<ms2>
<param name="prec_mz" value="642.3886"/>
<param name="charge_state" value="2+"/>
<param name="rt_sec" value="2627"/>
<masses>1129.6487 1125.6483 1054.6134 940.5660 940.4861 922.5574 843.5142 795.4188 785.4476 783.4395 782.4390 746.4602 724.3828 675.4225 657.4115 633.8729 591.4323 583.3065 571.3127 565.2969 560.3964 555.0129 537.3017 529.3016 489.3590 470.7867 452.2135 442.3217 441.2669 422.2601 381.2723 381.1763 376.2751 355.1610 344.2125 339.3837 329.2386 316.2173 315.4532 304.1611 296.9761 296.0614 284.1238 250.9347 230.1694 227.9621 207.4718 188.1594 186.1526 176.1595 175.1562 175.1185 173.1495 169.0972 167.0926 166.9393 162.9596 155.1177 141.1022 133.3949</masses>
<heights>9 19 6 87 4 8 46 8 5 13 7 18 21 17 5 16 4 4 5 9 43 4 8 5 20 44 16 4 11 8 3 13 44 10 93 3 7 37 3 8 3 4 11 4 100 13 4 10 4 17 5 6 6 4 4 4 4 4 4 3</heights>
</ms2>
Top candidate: [TMT6plex]-NPPADAIK[TMT6plex] [confident]
Modifications: a TMT 6/10/11-plex tag on the N-terminus and a TMT 6/10/11-plex tag on K8; Molecular formula: C52[13C]8H100N12[15N]2O16; Mass error: -1.9 ppm; Matched intensity: 76%; Cleavages seen: 7 of 7; Neutral mass: 1282.763 Da; Residues the ladder does not order: none
Peak labels: y1 376.2751; y2 489.3590; y3 560.3964; y4 675.4225; y5 746.4602; y6 843.5142; y6++ 422.2601; y7 940.5660; y7++ 470.7867; b1 344.2125; b2 441.2669; b5 724.3828; b6 795.4188; y4-H2O 657.4115; y7-H2O 922.5574; a1 316.2173; p-NH3++ 633.8729; int. PA-CO 141.1022; int. PA 169.0972; int. PAD 284.1238; int. PADA 355.1610; int. PPAD 381.1763; int. PPADA 452.2135; int. PPADAI 565.2969; intact tag 230.1694

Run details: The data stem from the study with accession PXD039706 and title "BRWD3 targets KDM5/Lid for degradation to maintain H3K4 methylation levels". The sample is from Drosophila melanogaster. The sample: material: embryos; time: 18-24 h after egg laying; extract: anti-HA immunoprecipitation; mixed conditions: BRWD3-HA IP and Oregon-R control IP, 3 replicates each. The protease here was trypsin. For these measurements the instrument was Orbitrap Fusion and fragmentation was done by HCD.